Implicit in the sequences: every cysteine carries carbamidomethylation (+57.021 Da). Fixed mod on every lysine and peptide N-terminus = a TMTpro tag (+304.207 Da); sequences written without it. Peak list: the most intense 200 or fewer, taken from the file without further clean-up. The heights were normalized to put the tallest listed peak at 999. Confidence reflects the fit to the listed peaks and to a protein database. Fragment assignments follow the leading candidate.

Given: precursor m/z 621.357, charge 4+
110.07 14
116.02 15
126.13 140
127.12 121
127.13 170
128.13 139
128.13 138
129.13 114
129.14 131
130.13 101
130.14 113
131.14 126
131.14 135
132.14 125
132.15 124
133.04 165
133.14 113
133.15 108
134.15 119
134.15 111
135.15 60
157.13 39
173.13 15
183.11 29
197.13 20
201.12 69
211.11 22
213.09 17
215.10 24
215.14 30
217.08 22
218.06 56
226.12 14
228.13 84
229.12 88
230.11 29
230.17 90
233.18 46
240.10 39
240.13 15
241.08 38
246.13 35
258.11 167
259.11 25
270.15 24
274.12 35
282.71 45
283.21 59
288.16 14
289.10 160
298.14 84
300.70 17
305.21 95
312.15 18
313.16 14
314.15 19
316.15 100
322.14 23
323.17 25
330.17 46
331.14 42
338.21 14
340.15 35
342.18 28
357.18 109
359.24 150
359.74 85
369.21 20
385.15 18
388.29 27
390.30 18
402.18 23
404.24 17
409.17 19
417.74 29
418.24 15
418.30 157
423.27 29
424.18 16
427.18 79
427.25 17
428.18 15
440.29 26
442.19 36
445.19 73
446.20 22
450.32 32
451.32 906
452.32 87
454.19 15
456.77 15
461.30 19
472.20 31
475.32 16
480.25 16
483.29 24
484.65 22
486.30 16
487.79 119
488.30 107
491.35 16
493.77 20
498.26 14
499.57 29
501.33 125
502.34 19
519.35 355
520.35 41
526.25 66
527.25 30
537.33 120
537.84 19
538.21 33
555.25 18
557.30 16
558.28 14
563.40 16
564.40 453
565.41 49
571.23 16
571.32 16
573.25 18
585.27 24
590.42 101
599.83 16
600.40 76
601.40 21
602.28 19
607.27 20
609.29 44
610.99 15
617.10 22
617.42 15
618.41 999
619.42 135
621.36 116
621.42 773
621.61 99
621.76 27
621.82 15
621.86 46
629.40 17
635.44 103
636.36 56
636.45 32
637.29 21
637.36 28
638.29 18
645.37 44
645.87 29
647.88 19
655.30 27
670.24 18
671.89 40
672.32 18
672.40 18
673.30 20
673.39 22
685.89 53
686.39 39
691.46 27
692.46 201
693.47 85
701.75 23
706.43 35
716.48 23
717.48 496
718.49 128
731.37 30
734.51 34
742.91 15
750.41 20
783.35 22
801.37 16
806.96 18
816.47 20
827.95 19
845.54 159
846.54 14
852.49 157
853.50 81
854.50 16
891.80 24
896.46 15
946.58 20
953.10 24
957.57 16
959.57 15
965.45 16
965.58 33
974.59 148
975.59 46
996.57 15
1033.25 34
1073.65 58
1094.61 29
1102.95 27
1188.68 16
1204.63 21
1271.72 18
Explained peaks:
* 451.32 = y1 +K
* 564.40 = y2 +L
* 282.71 = y2++
* 635.44 = y3 +A
* 692.46 = y4 +G
* 852.49 = y5 +C
* 965.58 = y6 +I
* 483.29 = y6++
* 1094.61 = y7 +E
* 418.30 = b1 +I
* 519.35 = b2 +T
* 618.41 = b3 +V
* 717.48 = b4 +V
* 845.54 = b5 +Q
* 974.59 = b6 +E
* 1073.65 = b7 +V
* 1188.68 = b8 +D
* 418.24 = y5-NH3++
* 501.33 = b2-H2O
* 600.40 = b3-H2O
* 957.57 = b6-NH3
* 1271.72 = b9-H2O
* 390.30 = a1
* 491.35 = a2
* 590.42 = a3
* 946.58 = a6
* 617.10 = precursor-NH3++++
* 621.36 = precursor++++
* 173.13 = int TV-CO
* 183.11 = int TV-H2O
* 201.12 = int TV
* 211.11 = int EV-H2O
* 215.10 = int VD
* 217.08 = int DT
* 218.06 = int CG
* 228.13 = int VQ
* 229.12 = int EV
* 230.11 = int QE-CO
* 240.10 = int QE-H2O
* 246.13 = int IC-CO
* 258.11 = int QE
* 274.12 = int IC
* 289.10 = int CGA
* 298.14 = int VDT-H2O
* 312.15 = int TVE-H2O
* 316.15 = int VDT
* 330.17 = int TVE
* 331.14 = int ICG
* 357.18 = int VQE
* 402.18 = int ICGA
* 445.19 = int EVDT
* 472.20 = int QEVD
* 133.04 = imm. C(cam)
* 305.21 = cleaved tag
* 126.13 = tag reporter
* 127.12 = tag reporter
* 127.13 = tag reporter
* 128.13 = tag reporter
* 128.13 = tag reporter
* 129.13 = tag reporter
* 129.14 = tag reporter
* 130.13 = tag reporter
* 130.14 = tag reporter
* 131.14 = tag reporter
* 131.14 = tag reporter
* 132.14 = tag reporter
* 132.15 = tag reporter
* 133.14 = tag reporter
* 133.15 = tag reporter
* 134.15 = tag reporter
* 134.15 = tag reporter
* 135.15 = tag reporter
* 259.11 = int QE 13C
* 446.20 = int EVDT 13C
* 452.32 = y1 13C
* 502.34 = b2-H2O 13C
* 520.35 = b2 13C
* 565.41 = y2 13C
* 601.40 = b3-H2O 13C
* 619.42 = b3 13C
* 621.61 = precursor++++ 13C
* 621.86 = precursor++++ 13C2
* 636.45 = y3 13C
* 693.47 = y4 13C
* 718.49 = b4 13C
* 846.54 = b5 13C
* 853.50 = y5 13C
* 854.50 = y5 13C2
* 975.59 = b6 13C
Possible identities:
#1 ITVVQEVDTVEICGALK | confident, 99%
Modifications: only the fixed ones; Cleavages seen: 15 of 16; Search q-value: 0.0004; Protein's organism: Homo sapiens; Measured neutral mass: 2481.399 Da

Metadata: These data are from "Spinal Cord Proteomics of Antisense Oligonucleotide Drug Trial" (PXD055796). Organism: Homo sapiens. Recorded for this sample: run type: fraction series; material: spinal cord tissue; extract: high-pH reversed-phase peptide fraction; fraction: 86. Protein digestion was performed with trypsin. Instrument: Orbitrap Astral (fragmentation by HCD).